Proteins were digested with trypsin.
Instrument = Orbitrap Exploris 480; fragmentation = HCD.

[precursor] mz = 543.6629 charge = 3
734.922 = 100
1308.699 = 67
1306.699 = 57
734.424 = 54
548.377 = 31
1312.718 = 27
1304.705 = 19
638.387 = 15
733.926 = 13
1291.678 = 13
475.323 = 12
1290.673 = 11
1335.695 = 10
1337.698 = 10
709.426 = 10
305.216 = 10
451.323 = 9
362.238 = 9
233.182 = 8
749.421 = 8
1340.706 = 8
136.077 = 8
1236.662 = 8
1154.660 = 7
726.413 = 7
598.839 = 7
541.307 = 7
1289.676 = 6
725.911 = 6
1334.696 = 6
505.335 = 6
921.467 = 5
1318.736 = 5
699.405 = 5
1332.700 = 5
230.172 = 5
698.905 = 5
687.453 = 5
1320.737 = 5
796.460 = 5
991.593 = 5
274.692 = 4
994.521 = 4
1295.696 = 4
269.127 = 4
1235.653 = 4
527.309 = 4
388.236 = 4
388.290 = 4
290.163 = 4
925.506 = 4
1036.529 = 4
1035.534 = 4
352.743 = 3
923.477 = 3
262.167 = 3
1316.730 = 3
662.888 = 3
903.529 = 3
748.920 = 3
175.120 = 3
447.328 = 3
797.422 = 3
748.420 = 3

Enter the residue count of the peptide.
Number of residues: 9.

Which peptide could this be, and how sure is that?
(+304.21)-GIYASERPK(+304.21)
ID confidence: 99%

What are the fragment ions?
451.323 -> y1, 548.377 -> y2, 274.692 -> y2 2+, 352.743 -> y3 2+, 991.593 -> y6, 1154.660 -> y7, 362.238 -> b1, 475.323 -> b2, 638.387 -> b3, 709.426 -> b4, 796.460 -> b5, 925.506 -> b6, 541.307 -> b7 2+, 687.453 -> y3-NH3, 903.529 -> y5-NH3, 447.328 -> a2, 136.077 -> imm Y, 305.216 -> tag ion

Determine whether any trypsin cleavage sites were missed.
No site was missed.

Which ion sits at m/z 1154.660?
m/z 1154.660 is assigned as y7, that is, the last 7 residues (YASERPK), charge 1+.